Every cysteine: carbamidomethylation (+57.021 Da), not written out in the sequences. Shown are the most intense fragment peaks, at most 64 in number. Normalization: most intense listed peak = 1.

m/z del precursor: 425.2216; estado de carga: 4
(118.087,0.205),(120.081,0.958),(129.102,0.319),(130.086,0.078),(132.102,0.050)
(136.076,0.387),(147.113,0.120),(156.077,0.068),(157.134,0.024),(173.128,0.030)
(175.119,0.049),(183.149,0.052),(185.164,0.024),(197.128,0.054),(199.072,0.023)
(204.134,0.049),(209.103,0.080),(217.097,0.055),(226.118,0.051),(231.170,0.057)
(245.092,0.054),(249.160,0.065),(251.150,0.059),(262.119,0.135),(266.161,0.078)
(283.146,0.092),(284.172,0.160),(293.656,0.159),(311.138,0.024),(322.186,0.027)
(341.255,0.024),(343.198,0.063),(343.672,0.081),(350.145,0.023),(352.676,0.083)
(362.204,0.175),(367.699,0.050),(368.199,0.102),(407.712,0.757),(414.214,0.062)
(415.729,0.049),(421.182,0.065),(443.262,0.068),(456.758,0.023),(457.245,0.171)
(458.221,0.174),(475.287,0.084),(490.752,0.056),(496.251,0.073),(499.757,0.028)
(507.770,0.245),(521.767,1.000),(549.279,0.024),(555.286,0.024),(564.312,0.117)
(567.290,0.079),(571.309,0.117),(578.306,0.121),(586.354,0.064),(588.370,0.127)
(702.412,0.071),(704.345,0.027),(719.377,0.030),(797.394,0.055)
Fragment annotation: {"immonium F": 120.08, "immonium Y": 136.08, "y1-H2O": 129.10, "b4": 458.22, "y2": 284.17, "y1": 147.11, "b5": 571.31, "y6++": 352.68, "y6-H2O++": 343.67, "y5": 567.29, "y1-NH3": 130.09, "y2-H2O": 266.16, "y4": 496.25, "internal HAPD": 421.18, "b3": 343.20, "y10+++": 414.21, "y8++": 490.75, "b2-H2O": 226.12, "y6": 704.35, "internal LHA": 322.19, "y5-H2O": 549.28, "y9-H2O++": 555.29, "internal PDH": 350.15}
Assignment: DKVDIFYLHAPDHK (high, 99%)
Elemental formula: C79H116N20O22
Calculated monoisotopic mass: 1696.8573 Da
Precursor error: -0.0 ppm
Intensity explained: 40%
Species: Nematostella vectensis
Neutral mass: 1696.857 Da
Residues the ladder does not order: D1-V3, Y7-L8, P11-D12

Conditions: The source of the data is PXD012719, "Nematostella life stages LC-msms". Sample from Nematostella vectensis. The peptides result from digestion with trypsin. Acquisition: HCD on Q Exactive.